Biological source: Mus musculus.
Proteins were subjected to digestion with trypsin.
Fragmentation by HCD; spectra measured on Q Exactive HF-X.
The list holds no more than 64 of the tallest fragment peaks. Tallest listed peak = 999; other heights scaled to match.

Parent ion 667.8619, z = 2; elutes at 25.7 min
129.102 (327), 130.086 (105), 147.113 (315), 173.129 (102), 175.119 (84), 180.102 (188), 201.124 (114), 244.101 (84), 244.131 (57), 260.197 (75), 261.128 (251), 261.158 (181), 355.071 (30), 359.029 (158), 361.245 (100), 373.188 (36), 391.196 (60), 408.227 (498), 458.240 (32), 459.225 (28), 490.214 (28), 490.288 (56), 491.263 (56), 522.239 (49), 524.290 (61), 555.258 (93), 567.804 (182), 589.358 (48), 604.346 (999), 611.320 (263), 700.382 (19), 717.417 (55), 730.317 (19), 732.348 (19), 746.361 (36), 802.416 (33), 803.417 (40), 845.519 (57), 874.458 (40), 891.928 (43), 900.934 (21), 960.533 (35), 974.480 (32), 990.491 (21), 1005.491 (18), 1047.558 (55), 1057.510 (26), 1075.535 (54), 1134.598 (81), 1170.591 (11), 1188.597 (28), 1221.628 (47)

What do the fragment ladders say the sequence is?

Converting the precursor at m/z 667.8619 (2+) to neutral mass gives 1333.709 Da.

From the C-terminus, the y series, with water plus one proton (19.018) as its origin:
y1 147.113: +128.095 = K
y2 260.197: +113.084 = L/I
y3 361.245: +101.048 = T
y4 490.288: +129.043 = E
y5 589.358: +99.070 = V
y6 717.417: +128.059 = Q
y7 845.519: +128.102 = K
y8 960.533: +115.014 = D
y9 1047.558: +87.025 = S
y10 1134.598: +87.040 = S
y11 1221.628: +87.030 = S
What is left from the last y ion to MH+: 113.09 = L/I

b ladder from the N-terminus, baseline proton = 1.007:
b2 201.124: +200.117 = maybe L/I + S, or T + V; order not shown
b 490.214: +289.090 = maybe C + W; order not shown
b 746.361: +256.147 = maybe K + Q; order not shown
b 974.480: +228.119 = maybe D + L/I, or E + V; order not shown
b 1075.535: +101.055 = T
From the final b ion to the full peptide (MH+, water subtracted): 241.17 = maybe K + L/I; order not shown

Answer: the peptide is LSSSDKQVETLK, with calculated mass 1333.709 Da. Telling L from I takes more than these masses.

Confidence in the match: 99%
Annotated peaks:
* 147.11 = y1
* 260.20 = y2
* 361.25 = y3
* 490.29 = y4
* 589.36 = y5
* 717.42 = y6
* 845.52 = y7
* 960.53 = y8
* 1047.56 = y9
* 524.29 = y9^2
* 1134.60 = y10
* 567.80 = y10^2
* 1221.63 = y11
* 611.32 = y11^2
* 201.12 = b2
* 490.21 = b5
* 746.36 = b7
* 974.48 = b9
* 1075.54 = b10
* 1188.60 = b11
* 129.10 = y1-H2O
* 130.09 = y1-NH3
* 700.38 = y6-NH3
* 1057.51 = b10-H2O
* 1170.59 = b11-H2O
* 173.13 = a2